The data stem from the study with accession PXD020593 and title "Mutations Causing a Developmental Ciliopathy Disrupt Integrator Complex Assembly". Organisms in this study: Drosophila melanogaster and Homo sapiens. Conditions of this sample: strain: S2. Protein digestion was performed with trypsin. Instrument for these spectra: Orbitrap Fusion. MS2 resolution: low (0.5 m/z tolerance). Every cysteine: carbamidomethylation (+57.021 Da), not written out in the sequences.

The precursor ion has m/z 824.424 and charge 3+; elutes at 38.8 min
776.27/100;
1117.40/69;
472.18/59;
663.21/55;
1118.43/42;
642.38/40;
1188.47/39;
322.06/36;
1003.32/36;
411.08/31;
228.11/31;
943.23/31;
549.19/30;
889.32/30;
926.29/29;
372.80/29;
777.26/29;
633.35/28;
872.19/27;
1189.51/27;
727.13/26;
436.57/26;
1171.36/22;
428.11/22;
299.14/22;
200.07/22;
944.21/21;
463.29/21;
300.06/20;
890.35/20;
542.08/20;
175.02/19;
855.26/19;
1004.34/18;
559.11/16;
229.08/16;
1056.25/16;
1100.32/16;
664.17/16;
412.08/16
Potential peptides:
- QGGGQMNAQAINLANNLLNNLFR, 0.99
Calculated mass: 2470.2499 Da; Intensity explained: 76%; Cleavages seen: 14 of 22
Interpreted peaks: 175.02: y_1 | 322.06: y_2 | 428.11: b_5 | 472.18: b_10^2 | 542.08: b_6-NH3 | 549.19: y_4 | 559.11: b_6 | 633.35: b_13-H2O^2 | 642.38: b_13^2 | 663.21: y_5 | 664.17: y_5 isotope | 727.13: b_8-NH3 | 776.27: y_6 | 777.26: y_6 isotope | 872.19: b_9 | 889.32: y_7 | 890.35: y_7 isotope | 926.29: b_10-NH3 | 943.23: b_10 | 944.21: b_10 isotope | 1003.32: y_8 | 1004.34: y_8 isotope | 1056.25: b_11 | 1117.40: y_9 | 1118.43: y_9 isotope | 1188.47: y_10 | 1189.51: y_10 isotope